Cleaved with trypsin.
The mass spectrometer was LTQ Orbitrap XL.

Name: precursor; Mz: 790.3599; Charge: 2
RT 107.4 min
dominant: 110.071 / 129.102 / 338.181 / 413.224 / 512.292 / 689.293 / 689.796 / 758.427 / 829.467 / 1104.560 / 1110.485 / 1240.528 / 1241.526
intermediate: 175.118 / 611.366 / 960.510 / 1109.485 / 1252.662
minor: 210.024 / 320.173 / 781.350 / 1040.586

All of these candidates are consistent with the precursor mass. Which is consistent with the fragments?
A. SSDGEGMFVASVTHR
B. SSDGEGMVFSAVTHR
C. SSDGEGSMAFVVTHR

C, namely SSDGEGSMAFVVTHR.

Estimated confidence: 99%
Fragment annotation:
110.071	Imm-H
175.118	y1
320.173	internal VTH-H2O
338.181	internal VTH
413.224	y3
512.292	y4
611.366	y5
758.427	y6
781.350	parent-H2O^2
829.467	y7
960.510	y8
1104.560	y10